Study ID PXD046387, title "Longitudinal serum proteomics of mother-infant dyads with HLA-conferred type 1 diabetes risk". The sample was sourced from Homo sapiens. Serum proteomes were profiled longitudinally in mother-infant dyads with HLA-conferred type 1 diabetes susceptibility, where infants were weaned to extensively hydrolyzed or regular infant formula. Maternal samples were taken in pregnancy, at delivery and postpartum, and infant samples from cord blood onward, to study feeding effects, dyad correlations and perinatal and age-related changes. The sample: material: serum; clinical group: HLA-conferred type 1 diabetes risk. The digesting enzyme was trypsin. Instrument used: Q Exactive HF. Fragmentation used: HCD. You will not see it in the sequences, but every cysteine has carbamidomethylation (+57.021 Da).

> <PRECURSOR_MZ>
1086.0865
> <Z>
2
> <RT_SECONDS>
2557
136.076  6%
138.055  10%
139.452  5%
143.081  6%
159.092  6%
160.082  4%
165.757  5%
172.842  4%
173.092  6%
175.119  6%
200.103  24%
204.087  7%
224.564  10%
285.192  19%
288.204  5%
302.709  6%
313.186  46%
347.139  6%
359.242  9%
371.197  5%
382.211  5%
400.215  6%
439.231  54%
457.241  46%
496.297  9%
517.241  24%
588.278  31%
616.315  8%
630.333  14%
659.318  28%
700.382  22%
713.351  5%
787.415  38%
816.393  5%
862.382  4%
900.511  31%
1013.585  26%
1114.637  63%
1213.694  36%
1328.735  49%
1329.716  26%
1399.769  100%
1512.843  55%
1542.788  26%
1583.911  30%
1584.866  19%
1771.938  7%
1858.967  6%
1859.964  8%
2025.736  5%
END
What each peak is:
- 175.119: y1 +R
- 288.204: y2 +L
- 359.242: y3 +A
- 496.297: y4 +H
- 700.382: y6 +GF
- 787.415: y7 +S
- 900.511: y8 +L
- 1013.585: y9 +L
- 1114.637: y10 +T
- 1213.694: y11 +V
- 1328.735: y12 +D
- 1399.769: y13 +A
- 1512.843: y14 +I
- 1583.911: y15 +A
- 1771.938: y17 +GM
- 1858.967: y18 +S
- 143.081: b1 +(+43.01)-V
- 200.103: b2 +G
- 313.186: b3 +L
- 400.215: b4 +S
- 457.241: b5 +G
- 588.278: b6 +M
- 659.318: b7 +A
- 382.211: b4-H2O
- 439.231: b5-H2O
- 285.192: a3
- 347.139: SGMA internal
- 1859.964: y18 M+1
Assignment: (+43.01)-VGLSGMAIADVTLLSGFHALR [highly likely]
PTMs: carbamylation on the N-terminus
Elemental formula: C96H159N27O28S
Calculated monoisotopic mass: 2170.1569 Da
Matched intensity: 79%
Measured neutral mass: 2170.158 Da
Stretches of unproven order: G16-F17